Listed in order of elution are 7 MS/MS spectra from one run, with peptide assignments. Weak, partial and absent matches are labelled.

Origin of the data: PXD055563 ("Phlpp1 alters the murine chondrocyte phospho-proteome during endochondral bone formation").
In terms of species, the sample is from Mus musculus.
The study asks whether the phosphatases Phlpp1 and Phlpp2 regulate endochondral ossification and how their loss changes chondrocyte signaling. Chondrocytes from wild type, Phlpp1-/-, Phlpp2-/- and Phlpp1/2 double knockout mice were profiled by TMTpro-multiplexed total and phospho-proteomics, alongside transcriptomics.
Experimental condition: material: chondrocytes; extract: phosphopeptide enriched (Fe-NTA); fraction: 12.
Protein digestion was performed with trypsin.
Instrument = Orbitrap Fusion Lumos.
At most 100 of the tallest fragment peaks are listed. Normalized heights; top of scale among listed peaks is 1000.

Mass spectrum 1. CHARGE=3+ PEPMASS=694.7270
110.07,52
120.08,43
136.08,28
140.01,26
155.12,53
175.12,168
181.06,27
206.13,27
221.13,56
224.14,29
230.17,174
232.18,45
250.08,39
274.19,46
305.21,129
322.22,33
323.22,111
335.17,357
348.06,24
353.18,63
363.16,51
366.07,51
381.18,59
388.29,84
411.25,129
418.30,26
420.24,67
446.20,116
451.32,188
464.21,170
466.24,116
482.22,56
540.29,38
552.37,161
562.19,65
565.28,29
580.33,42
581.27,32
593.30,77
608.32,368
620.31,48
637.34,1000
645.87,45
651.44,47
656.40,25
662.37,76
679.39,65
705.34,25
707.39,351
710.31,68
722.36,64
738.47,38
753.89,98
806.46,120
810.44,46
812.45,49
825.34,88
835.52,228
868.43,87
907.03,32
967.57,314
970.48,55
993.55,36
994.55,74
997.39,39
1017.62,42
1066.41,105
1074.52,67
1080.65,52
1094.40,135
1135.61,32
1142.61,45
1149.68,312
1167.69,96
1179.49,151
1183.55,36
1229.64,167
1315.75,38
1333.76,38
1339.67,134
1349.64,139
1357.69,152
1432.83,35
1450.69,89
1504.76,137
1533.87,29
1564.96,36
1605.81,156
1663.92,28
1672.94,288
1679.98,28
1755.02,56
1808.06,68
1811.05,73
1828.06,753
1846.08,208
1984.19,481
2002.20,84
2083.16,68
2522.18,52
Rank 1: [TMTpro]-DK[TMTpro]DIS[Phospho]PSVTK[TMTpro] (99%)
Formula: C70[13C]21H156N15[15N]6O30P | Explained intensity: 17% | Bonds covered: 8 of 9
Marked peaks:
305.21	tag ion
420.24	b1
451.32	y1
552.37	y2
651.44	y3
738.47	y4
835.52	y5
967.57	b3
1017.62	y7-H3PO4
1080.65	b4
1149.68	b5-H3PO4
1229.64	b5-H2O
1333.76	b7-H3PO4
1432.83	b8-H3PO4
1533.87	b9-H3PO4
1564.96	y9-H3PO4

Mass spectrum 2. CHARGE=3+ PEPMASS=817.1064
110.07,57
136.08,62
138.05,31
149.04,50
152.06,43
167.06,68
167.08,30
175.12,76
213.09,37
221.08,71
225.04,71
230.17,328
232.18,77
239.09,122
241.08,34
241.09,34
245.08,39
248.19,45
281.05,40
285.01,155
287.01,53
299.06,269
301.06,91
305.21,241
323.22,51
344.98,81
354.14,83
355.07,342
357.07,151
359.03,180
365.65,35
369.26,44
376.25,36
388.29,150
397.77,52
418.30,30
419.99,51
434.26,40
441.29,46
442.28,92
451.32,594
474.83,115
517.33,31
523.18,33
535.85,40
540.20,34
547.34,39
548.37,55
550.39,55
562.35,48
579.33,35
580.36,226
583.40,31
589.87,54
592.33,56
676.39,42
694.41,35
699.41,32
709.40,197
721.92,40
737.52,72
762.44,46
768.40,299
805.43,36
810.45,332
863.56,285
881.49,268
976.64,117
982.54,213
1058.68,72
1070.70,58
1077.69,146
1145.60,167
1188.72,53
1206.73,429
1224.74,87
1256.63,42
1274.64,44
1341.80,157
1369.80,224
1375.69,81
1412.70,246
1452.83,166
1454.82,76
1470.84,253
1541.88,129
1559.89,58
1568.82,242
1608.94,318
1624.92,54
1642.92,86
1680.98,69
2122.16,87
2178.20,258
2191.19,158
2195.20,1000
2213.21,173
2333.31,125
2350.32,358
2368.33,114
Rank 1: [TMTpro]-K[TMTpro]GS[Phospho]ITEYTATEEK[TMTpro] (60%); or [TMTpro]-K[TMTpro]GSIT[Phospho]EYTATEEK[TMTpro] (40%)
Marked peaks for the leading candidate:
136.08	immonium Y
305.21	tag ion
369.26	b1++
397.77	b2++
451.32	y1
562.35	y2-H2O
579.33	b5-H2O++
580.36	y2
709.40	y3
737.52	b1
810.45	y4
863.56	b3-H3PO4
881.49	y5
976.64	b4-H3PO4
982.54	y6
1077.69	b5-H3PO4
1145.60	y7
1206.73	b6-H3PO4
1256.63	y8-H2O
1274.64	y8
1369.80	b7-H3PO4
1375.69	y9
1470.84	b8-H3PO4
1541.88	b9-H3PO4
1568.82	b8
1642.92	b10-H3PO4

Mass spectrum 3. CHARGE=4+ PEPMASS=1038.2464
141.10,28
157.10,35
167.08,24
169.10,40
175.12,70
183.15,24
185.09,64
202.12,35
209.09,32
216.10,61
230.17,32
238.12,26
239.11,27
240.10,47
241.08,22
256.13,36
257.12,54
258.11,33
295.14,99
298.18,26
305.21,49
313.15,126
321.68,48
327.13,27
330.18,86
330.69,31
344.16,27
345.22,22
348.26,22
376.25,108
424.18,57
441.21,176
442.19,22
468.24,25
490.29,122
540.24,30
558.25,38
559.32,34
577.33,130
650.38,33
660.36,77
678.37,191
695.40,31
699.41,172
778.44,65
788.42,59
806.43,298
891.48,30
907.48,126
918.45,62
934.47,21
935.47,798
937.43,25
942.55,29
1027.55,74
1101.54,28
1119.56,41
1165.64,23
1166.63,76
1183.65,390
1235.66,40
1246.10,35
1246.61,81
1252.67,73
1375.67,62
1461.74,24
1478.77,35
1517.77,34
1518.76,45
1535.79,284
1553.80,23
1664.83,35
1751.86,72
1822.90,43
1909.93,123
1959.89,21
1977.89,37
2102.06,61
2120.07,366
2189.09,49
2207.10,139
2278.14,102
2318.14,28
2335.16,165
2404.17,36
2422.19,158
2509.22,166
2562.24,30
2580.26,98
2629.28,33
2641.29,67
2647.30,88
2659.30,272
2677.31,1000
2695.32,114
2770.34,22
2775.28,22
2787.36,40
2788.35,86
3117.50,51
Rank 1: [TMTpro]-ANSTQEPSQQPASSGASPLSASEGPES[Phospho]PGSSRPSVAGLR (98%)
Formula: C161[13C]7H275N50[15N]2O68P | Explained intensity: 78% | Bonds covered: 13 of 38
Marked peaks:
141.10	int. PA-CO
157.10	int. PS-CO
167.08	int. PS-H2O
169.10	int. PA
175.12	y1
185.09	int. PS
216.10	int. SQ
238.12	int. PAS-H2O
240.10	int. QE-H2O
256.13	int. PAS
257.12	int. QQ
258.11	int. QE
295.14	int. PSQ-H2O
298.18	int. SPL
305.21	tag ion
313.15	int. PSQ
344.16	int. SQQ
345.22	y3
348.26	a1
376.25	b1
441.21	int. PSQQ
442.19	int. QEPS
490.29	b2
559.32	b3-H2O
577.33	b3
650.38	a4
660.36	b4-H2O
678.37	b4
699.41	y7
778.44	a5
788.42	b5-H2O
806.43	b5
907.48	a6
918.45	b6-NH3
935.47	b6
942.55	y9
1101.54	b8-H2O
1119.56	b8
1165.64	y12-H2O
1166.63	y12-NH3
1183.65	y12
1252.67	y13-H3PO4
1375.67	b10
1478.77	y15-H3PO4
1535.79	y16-H3PO4
1664.83	y17-H3PO4
1751.86	y18-H3PO4
1822.90	y19-H3PO4
1909.93	y20-H3PO4
2120.07	y22-H3PO4
2207.10	y23-H3PO4
2278.14	y24-H3PO4
2335.16	y25-H3PO4
2422.19	y26-H3PO4
2509.22	y27-H3PO4
2580.26	y28-H3PO4
2677.31	y29-H3PO4
2775.28	y29
3117.50	y33-H3PO4

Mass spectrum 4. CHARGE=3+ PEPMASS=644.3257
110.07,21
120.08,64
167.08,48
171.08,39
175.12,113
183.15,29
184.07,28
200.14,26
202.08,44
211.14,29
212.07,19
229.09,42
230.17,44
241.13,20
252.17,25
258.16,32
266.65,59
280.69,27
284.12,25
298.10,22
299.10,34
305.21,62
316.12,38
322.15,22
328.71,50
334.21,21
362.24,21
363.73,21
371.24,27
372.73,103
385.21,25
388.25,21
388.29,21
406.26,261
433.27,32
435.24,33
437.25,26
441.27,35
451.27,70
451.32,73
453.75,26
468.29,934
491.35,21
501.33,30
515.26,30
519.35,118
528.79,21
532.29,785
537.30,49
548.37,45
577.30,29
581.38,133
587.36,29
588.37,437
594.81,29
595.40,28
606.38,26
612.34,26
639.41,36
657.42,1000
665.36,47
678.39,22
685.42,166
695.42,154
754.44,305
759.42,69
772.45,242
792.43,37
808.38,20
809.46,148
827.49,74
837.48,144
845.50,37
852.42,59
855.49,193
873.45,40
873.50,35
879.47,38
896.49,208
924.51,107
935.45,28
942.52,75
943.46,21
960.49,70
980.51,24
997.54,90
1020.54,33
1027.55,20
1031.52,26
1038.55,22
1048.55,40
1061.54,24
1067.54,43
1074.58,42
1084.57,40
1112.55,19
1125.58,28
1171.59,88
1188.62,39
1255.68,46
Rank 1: [TMTpro]-TIS[Phospho]PSTSNNIPLM[Oxidation]R (90%); or [TMTpro]-TISPS[Phospho]TSNNIPLM[Oxidation]R (10%)
Formula: C72[13C]7H137N20[15N]2O29PS | Explained intensity: 54% | Bonds covered: 10 of 13
Marked peaks for the leading candidate:
175.12	y1
258.16	y2-CH4SO
266.65	y4++
305.21	tag ion
316.12	int. SNN
322.15	y2
371.24	y3-CH4SO
406.26	b1
435.24	y3
468.29	y4-CH4SO
491.35	a2
501.33	b2-H2O
515.26	y4-NH3
519.35	b2
532.29	y4
581.38	y5-CH4SO
588.37	b3-H3PO4
685.42	b4-H3PO4
695.42	y6-CH4SO
759.42	y6
772.45	b5-H3PO4
809.46	y7-CH4SO
852.42	b5-H2O
873.45	y7
873.50	b6-H3PO4
896.49	y8-CH4SO
943.46	y8-NH3
960.49	y8
997.54	y9-CH4SO
1061.54	y9
1074.58	b8-H3PO4
1084.57	y10-CH4SO
1188.62	b9-H3PO4

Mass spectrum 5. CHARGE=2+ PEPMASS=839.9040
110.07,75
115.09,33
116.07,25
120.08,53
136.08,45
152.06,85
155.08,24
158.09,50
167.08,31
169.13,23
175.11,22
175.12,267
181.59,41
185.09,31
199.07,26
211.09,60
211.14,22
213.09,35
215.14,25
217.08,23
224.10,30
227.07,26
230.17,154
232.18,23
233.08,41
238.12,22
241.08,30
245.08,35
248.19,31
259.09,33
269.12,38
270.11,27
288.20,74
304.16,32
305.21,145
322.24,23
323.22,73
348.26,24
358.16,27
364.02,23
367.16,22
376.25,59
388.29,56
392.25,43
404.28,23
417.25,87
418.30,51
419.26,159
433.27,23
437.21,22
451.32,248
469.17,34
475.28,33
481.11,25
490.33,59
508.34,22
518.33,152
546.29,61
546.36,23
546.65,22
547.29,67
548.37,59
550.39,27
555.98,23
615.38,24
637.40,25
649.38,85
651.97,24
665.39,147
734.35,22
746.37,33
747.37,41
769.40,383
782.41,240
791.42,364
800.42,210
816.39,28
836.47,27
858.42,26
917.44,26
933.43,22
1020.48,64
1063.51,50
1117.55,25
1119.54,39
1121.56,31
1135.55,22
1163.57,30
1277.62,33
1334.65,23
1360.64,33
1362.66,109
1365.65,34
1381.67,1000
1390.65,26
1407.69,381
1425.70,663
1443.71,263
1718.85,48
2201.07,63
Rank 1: [TMTpro]-NVFTS[Phospho]AEELER (65%); or [TMTpro]-NVFT[Phospho]SAEELER (30%)
Marked peaks for the leading candidate:
120.08	immonium F
158.09	y1-NH3
175.12	y1
304.16	y2
305.21	tag ion
417.25	y3
419.26	b1
490.33	a2
518.33	b2
546.29	y4
637.40	a3
665.39	b3
746.37	y6
1063.51	y9-H3PO4

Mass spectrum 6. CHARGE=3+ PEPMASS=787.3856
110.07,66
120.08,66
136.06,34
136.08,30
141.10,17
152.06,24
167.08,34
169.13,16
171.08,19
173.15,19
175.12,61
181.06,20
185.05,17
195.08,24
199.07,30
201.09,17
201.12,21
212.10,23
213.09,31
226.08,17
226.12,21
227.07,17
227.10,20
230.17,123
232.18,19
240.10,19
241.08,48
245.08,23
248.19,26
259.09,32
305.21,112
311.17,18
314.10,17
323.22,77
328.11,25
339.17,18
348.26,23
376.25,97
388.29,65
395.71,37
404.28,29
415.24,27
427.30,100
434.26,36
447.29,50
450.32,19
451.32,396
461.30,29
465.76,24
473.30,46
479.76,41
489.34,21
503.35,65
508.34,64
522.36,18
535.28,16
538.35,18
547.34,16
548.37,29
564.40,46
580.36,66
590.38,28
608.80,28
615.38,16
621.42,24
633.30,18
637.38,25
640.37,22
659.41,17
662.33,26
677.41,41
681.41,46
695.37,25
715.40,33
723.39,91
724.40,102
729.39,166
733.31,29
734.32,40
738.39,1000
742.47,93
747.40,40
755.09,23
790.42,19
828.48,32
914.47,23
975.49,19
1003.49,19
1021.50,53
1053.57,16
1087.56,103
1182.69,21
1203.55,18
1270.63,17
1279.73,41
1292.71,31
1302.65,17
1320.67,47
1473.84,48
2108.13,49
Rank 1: [TMTpro]-VVSSTS[Phospho]EEEEAFTEK[TMTpro] (60%); or [TMTpro]-VVSST[Phospho]SEEEEAFTEK[TMTpro] (35%)
Marked peaks for the leading candidate:
120.08	immonium F
305.21	tag ion
404.28	b1
451.32	y1
503.35	b2
580.36	y2
590.38	b3
659.41	b4-H2O
677.41	b4
681.41	y3
828.48	y4
1203.55	b8

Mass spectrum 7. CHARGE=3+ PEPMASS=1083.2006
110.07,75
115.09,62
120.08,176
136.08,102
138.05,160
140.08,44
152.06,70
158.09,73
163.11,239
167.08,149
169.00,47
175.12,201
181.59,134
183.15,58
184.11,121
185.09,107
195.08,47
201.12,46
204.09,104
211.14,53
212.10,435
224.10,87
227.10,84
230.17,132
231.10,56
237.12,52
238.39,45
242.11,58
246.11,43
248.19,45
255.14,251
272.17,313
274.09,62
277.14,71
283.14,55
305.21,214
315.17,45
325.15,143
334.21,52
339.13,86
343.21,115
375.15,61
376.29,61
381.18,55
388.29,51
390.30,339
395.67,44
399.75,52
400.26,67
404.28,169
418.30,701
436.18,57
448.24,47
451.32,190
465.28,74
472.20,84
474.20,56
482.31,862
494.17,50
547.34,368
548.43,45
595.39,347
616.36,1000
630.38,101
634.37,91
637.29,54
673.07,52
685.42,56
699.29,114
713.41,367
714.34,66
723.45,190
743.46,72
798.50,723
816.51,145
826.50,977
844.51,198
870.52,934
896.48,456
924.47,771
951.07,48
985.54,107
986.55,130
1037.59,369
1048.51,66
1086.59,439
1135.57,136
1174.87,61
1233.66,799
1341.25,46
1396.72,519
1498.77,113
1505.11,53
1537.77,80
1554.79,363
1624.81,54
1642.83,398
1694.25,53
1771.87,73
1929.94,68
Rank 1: [TMTpro]-IES[Phospho]PIPNPSGTESGTYFTDFQLPLPR (99%)
Formula: C138[13C]7H221N32[15N]2O48P | Explained intensity: 70% | Bonds covered: 16 of 25
Marked peaks:
120.08	immonium F
136.08	immonium Y
158.09	y1-NH3
167.08	int. PS-H2O
175.12	y1
183.15	int. PI-CO
184.11	int. PN-CO
185.09	int. PS
211.14	int. PI
212.10	int. PN
224.10	int. PSG-H2O
231.10	int. TE
242.11	int. PSG
246.11	int. SGT
255.14	y2-NH3
272.17	y2
305.21	tag ion
375.15	int. SGTE
390.30	a1
418.30	b1
465.28	y4-NH3
472.20	int. PSGTE
482.31	y4
547.34	b2
595.39	y5
616.36	b3-H3PO4
713.41	b4-H3PO4
714.34	b3
723.45	y6
826.50	b5-H3PO4
870.52	y7
896.48	a5
924.47	b5
985.54	y8
986.55	y8 isotope
1037.59	b7-H3PO4
1086.59	y9
1135.57	b7
1233.66	y10
1396.72	y11
1537.77	y13-NH3
1554.79	y13
1624.81	y14-NH3